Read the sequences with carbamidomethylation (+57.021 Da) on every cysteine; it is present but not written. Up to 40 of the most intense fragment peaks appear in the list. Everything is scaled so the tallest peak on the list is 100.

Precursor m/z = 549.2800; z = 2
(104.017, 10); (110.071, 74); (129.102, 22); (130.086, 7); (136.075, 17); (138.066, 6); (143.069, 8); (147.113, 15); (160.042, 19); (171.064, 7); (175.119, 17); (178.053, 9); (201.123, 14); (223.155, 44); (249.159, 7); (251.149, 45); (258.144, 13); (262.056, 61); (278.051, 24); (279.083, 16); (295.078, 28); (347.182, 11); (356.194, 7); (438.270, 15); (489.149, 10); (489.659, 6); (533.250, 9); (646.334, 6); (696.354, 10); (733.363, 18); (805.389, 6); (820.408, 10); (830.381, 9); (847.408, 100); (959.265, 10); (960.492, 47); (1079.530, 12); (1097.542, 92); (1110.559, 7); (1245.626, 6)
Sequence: HLNSICPTR [99%]
PTMs: only the fixed ones
Formula: C45H76N16O14S
Calculated mass: 1096.5448 Da
Precursor mass error: +0.6 ppm
Share of listed intensity explained: 47%
Order not fixed by the main ion series: C6-T8
Marked peaks:
(104.017, 10) none; (110.071, 74) imm H; (129.102, 22) none; (130.086, 7) none; (136.075, 17) none; (138.066, 6) none; (143.069, 8) none; (147.113, 15) none; (160.042, 19) none; (171.064, 7) none; (175.119, 17) y1; (178.053, 9) none; (201.123, 14) int. SI; (223.155, 44) a2; (249.159, 7) none; (251.149, 45) b2; (258.144, 13) none; (262.056, 61) none; (278.051, 24) none; (279.083, 16) none; (295.078, 28) none; (347.182, 11) b3-H2O; (356.194, 7) y3-NH3; (438.270, 15) none; (489.149, 10) none; (489.659, 6) none; (533.250, 9) y4; (646.334, 6) y5; (696.354, 10) none; (733.363, 18) y6; (805.389, 6) none; (820.408, 10) none; (830.381, 9) y7-NH3; (847.408, 100) y7; (959.265, 10) none; (960.492, 47) y8; (1079.530, 12) none; (1097.542, 92) none; (1110.559, 7) none; (1245.626, 6) none

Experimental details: The protein sample was treated with trypsin for digestion. Where isotope peaks gave a fragment's charge, it was converted to its singly charged m/z.